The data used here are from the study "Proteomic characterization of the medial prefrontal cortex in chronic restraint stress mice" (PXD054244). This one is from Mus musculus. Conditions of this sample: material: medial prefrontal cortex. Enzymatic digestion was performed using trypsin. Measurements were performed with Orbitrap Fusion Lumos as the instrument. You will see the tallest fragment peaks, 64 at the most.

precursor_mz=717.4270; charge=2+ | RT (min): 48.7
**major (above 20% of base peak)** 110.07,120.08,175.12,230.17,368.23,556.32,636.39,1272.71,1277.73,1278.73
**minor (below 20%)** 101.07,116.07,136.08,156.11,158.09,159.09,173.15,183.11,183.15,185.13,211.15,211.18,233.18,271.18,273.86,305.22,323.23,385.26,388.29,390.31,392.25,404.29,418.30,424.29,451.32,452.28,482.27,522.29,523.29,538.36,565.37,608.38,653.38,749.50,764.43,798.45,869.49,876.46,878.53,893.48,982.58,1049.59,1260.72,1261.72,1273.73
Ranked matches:
1. (tmtpro)-FLALEGNPLR	0.99
Modifications: a TMTpro tag on the N-terminus; Formula: C60[13C]7H109N15[15N]2O17; Calculated mass: 1432.8363 Da; Precursor error: +2.2 ppm; Protein: Leucine-rich repeat-containing protein 40 (Lrrc40, Q9CRC8); Protein positions: 338-347; Measured neutral mass: 1432.839 Da; Order taken from the database: G6-N7, P8-L9
Matched peaks:
F immonium: 120.08
y1-NH3: 158.09
y1: 175.12
y2-NH3: 271.18
cleaved tag: 305.22
y3-NH3: 368.23
y3: 385.26
a1: 424.29
b1: 452.28
y4-NH3: 482.27
y5: 556.32
b2: 565.37
b3: 636.39
b4: 749.50
y7: 798.45
y8: 869.49
b5: 878.53
y9: 982.58
b7: 1049.59